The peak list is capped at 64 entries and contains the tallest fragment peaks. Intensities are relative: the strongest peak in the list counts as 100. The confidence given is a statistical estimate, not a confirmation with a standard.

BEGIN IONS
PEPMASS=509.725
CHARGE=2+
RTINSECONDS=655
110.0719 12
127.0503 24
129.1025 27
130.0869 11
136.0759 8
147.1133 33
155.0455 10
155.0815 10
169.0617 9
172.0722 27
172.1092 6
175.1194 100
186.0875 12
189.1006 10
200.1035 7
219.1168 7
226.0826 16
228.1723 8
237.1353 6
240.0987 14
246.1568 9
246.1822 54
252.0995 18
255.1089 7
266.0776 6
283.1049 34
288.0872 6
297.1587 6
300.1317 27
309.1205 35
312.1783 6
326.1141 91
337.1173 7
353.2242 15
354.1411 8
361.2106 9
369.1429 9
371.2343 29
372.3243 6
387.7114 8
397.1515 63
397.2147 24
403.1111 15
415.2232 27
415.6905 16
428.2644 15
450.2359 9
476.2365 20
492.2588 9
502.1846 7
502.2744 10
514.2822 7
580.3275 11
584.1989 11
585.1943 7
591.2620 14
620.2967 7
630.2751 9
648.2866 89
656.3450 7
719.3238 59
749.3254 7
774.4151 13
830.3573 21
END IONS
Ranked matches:
1. GNQAGDDDVK	99%
Elemental formula: C39H63N13O19
Theoretical neutral mass: 1017.4363 Da
Explained intensity: 39%
Assignments: 147.1133 = y1 +K, 246.1822 = y2 +V, 361.2106 = y3 +D, 476.2365 = y4 +D, 591.2620 = y5 +D, 648.2866 = y6 +G, 719.3238 = y7 +A, 172.0722 = b2 +GN, 300.1317 = b3 +Q, 129.1025 = y1-18, 130.0869 = y1-17, 228.1723 = y2-18, 630.2751 = y6-18, 830.3573 = y8-17, 155.0455 = b2-17, 283.1049 = b3-17, 354.1411 = b4-17, 403.1111 = GDDD internal

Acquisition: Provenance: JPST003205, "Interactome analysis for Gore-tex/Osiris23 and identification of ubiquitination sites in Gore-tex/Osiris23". Sample from Drosophila melanogaster. The study asks how the ER protein Gore-tex/Osiris23 (Gox) drives nanopore formation in Drosophila olfactory hair cuticle through ER-phagy and endocytosis. Affinity purification mass spectrometry of tagged Gox expressed in S2 cells was used to find interacting proteins, and a PTM analysis mapped Gox ubiquitination sites. Experimental condition: strain: Schneider 2 (S2) cells; material: cultured cells; medium: Sf-900II serum-free medium. Proteins were subjected to digestion with trypsin.